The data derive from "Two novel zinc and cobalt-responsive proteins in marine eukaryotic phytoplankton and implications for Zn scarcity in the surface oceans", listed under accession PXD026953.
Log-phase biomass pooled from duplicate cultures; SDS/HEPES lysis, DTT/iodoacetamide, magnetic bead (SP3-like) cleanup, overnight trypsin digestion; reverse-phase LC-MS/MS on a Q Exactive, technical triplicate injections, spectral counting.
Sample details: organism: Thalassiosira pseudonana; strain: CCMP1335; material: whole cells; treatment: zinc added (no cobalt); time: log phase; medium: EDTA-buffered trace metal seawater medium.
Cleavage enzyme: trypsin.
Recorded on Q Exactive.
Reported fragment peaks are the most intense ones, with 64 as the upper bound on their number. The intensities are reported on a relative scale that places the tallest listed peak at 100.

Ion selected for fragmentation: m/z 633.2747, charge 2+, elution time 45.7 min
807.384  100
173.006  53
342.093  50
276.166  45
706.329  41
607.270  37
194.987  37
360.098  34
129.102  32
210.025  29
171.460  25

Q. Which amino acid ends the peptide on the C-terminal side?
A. Arginine (R).

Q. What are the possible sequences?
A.
1. EDDVTVTDDTR (prob. 0.99)

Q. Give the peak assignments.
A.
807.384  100 y7
173.006  53 unassigned
342.093  50 b3-H2O
276.166  45 y2
706.329  41 y6
607.270  37 y5
194.987  37 unassigned
360.098  34 b3
129.102  32 unassigned
210.025  29 unassigned
171.460  25 unassigned

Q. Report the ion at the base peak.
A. Identity of m/z 807.384: y7 - the last 7 residues (TVTDDTR), charge 1+.

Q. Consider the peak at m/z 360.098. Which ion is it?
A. m/z 360.098 represents b3, namely the first 3 residues (EDD), charge 1+.